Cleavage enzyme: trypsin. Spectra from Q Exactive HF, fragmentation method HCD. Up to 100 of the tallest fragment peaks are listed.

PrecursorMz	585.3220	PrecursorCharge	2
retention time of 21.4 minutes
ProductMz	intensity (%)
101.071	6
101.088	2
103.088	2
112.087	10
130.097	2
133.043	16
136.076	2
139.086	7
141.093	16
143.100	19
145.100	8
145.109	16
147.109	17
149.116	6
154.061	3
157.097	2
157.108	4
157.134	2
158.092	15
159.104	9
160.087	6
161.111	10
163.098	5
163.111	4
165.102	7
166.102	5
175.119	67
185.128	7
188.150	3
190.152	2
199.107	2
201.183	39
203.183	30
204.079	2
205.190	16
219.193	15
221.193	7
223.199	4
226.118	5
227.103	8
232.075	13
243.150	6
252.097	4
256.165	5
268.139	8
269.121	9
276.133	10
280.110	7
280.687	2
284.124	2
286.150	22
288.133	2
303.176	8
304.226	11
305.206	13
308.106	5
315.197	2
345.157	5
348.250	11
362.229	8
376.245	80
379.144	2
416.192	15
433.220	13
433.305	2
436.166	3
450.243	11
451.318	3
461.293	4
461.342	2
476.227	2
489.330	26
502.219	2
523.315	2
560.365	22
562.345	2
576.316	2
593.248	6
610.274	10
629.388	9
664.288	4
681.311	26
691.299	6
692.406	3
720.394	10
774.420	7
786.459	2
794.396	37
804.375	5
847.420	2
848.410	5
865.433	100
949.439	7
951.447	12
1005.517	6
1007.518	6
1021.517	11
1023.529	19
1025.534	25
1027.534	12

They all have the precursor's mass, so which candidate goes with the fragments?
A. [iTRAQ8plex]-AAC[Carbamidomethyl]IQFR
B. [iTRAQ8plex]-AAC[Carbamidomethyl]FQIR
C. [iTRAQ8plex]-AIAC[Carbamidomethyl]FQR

C

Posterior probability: 99%
Fragment assignments: {"376.245": "b1", "175.119": "y1", "794.396": "y6", "681.311": "y5", "489.330": "b2", "286.150": "y2-NH3", "560.365": "b3", "133.043": "immonium C(cam)", "158.092": "y1-NH3", "433.220": "y3-NH3", "450.243": "y3", "348.250": "a1", "610.274": "y4", "720.394": "b4", "112.087": "immonium R-NH3", "303.176": "y2", "101.071": "immonium Q", "593.248": "y4-NH3", "345.157": "int IAC[Carbamidomethyl]", "664.288": "y5-NH3", "157.108": "y1-H2O", "692.406": "a4", "436.166": "int C[Carbamidomethyl]FQ", "576.316": "precursor-H2O++", "379.144": "int AC[Carbamidomethyl]F", "461.342": "a2"}